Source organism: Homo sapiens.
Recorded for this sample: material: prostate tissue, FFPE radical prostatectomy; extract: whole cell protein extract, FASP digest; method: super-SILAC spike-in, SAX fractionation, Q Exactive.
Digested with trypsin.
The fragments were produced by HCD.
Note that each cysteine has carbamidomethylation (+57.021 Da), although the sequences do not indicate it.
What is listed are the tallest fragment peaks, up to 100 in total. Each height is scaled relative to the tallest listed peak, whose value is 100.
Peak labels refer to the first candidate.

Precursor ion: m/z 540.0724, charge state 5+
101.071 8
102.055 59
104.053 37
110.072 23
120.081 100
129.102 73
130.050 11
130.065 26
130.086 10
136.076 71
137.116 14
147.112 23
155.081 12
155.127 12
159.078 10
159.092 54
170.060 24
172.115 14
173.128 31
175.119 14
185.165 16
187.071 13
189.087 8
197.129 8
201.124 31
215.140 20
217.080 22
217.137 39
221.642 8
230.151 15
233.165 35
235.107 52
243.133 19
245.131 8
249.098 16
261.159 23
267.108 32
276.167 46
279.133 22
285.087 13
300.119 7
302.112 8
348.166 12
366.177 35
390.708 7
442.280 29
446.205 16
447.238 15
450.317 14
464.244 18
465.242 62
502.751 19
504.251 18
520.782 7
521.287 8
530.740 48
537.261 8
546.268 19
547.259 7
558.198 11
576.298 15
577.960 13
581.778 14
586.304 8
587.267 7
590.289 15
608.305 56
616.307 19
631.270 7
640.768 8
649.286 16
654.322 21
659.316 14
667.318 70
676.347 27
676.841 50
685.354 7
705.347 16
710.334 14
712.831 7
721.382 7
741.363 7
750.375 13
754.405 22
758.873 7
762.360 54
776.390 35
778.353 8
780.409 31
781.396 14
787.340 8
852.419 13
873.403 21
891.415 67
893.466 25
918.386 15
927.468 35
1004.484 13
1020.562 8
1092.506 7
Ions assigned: 147.112 -> y(1); 576.298 -> y(5); 705.347 -> y(6); 762.360 -> y(7); 891.415 -> y(8); 446.205 -> y(8) 2+; 1004.484 -> y(9); 502.751 -> y(9) 2+; 546.268 -> y(10) 2+; 581.778 -> y(11) 2+; 758.873 -> y(15) 2+; 577.960 -> y(17) 3+; 616.307 -> y(18) 3+; 659.316 -> y(19) 3+; 267.108 -> b(2); 366.177 -> b(3); 608.305 -> b(5); 721.382 -> b(6); 129.102 -> y(1)-H2O; 130.086 -> y(1)-NH3; 873.403 -> y(8)-H2O; 537.261 -> y(10)-H2O 2+; 750.375 -> y(15)-NH3 2+; 249.098 -> b(2)-H2O; 348.166 -> b(3)-H2O; 590.289 -> b(5)-H2O; 102.055 -> a(1); 110.072 -> imm H
Top hit: EHVLELEN(deam)SKGPSLASLEGEEDKGK
Estimated confidence: 0.95
Mods: deamidation on N8
Elemental formula: C114H186N30O45
Error: +2.5 ppm
Matched intensity: 31%
Bonds covered: 15 of 24
Protein match: A-kinase anchor protein 1, mitochondrial (AKAP1, Q92667)
Residues: 223-247
Protein's organism: Homo sapiens
Precursor neutral mass: 2695.326 Da
Order not shown by the fragments: E1-H2, L4-E5, S9-K10, G11-L14, E21-G24